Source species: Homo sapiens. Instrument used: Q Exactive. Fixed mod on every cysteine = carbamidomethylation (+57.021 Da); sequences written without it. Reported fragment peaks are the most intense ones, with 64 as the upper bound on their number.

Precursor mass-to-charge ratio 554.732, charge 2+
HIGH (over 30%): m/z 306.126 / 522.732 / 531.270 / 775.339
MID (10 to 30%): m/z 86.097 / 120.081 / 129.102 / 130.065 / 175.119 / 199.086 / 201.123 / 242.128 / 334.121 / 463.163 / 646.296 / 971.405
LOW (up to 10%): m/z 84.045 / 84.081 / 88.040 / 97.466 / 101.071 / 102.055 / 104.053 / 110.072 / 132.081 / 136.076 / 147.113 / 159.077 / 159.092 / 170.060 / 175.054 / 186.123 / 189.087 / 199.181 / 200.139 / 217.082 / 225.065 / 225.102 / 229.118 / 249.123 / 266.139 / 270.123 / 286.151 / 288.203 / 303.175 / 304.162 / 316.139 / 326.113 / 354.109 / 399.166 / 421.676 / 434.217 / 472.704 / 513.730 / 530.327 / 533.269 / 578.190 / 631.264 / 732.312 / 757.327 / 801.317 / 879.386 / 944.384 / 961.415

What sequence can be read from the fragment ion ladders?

The neutral mass is 1107.449 Da for the 2+ precursor at m/z 554.732.

y series read C-terminus first; origin at water plus a proton (19.018):
y1 175.119: +156.101 = R
y 303.175: +128.056 = a gap that could be Q, or A + G
y 434.217: +131.042 = M
y 531.270: +97.053 = P
y 646.296: +115.026 = D
y 775.339: +129.043 = E
y 961.415: +186.076 = W
Subtract the last y ion from the whole peptide (MH+): 147.04 = M(+15.99)

b series read N-terminus first; origin at a proton (1.007):
b2 334.121: +333.114 = a gap that could be M(+15.99) + W
b3 463.163: +129.042 = E
b4 578.190: +115.027 = D

What the steps support is M(ox)WEDPM<128.056>R; they leave the rest open.

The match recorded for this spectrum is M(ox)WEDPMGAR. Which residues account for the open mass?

128.056: GA, 128.059 by calculation
Its calculated mass is 1107.448 Da, and the precursor gives 1107.449.

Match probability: 99%
Annotated peaks: immonium E-H2O 84.045, immonium D 88.040, immonium E 102.055, immonium M 104.053, immonium W 159.092, y1 175.119, y5^2 266.139, b2-CH4SO 270.123, y3-NH3 286.151, y3 303.175, a2 306.126, b2 334.121, b3-CH4SO 399.166, y4 434.217, b3 463.163, y8-NH3^2 472.704, parent-CH4SO^2 522.732, y5 531.270, b4 578.190, y6 646.296, y7-H2O 757.327, y7 775.339, y8-NH3 944.384, y8 961.415